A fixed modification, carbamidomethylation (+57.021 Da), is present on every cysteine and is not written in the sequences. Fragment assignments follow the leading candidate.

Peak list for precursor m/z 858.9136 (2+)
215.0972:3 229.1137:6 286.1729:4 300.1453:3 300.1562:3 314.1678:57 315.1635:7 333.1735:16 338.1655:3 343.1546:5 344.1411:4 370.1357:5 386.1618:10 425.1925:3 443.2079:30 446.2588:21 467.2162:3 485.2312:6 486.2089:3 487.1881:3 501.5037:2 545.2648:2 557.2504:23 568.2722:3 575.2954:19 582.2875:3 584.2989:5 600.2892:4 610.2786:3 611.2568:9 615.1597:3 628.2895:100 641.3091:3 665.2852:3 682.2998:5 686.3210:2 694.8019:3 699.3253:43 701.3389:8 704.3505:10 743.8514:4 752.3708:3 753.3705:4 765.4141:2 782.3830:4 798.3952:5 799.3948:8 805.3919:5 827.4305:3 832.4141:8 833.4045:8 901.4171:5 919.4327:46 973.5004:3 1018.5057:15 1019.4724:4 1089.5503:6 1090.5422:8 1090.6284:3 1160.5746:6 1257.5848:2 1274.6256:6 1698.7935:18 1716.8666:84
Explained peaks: y3 +DAK at 333.1735; y4 +L at 446.2588; y5 +E at 575.2954; y6 +E at 704.3505; y7 +Q at 832.4141; y8 +S at 919.4327; y9 +V at 1018.5057; y10 +A at 1089.5503; y10 2+ at 545.2648; y11 +A at 1160.5746; y12 +N at 1274.6256; b3 +[Acetyl]-TAV at 314.1678; b4 +E at 443.2079; b5 +N at 557.2504; b6 +A at 628.2895; b7 +A at 699.3253; b8 +V at 798.3952; y3-H2O at 315.1635; y6-H2O at 686.3210; y8-H2O at 901.4171; y12-NH3 at 1257.5848; b4-H2O at 425.1925; b6-H2O at 610.2786; b6-NH3 at 611.2568; b7-NH3 at 682.2998; a3 at 286.1729; int. AVE at 300.1562; int. ENAA at 386.1618
Sequence: [Acetyl]-TAVENAAVSQEELDAK (0.99)
Mods: acetylation on the N-terminus | Theoretical neutral mass: 1715.8214 Da | Precursor error: -5.1 ppm | Intensity explained: 66% | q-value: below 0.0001 | Neutral mass: 1715.813 Da

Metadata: Digestion enzyme: trypsin.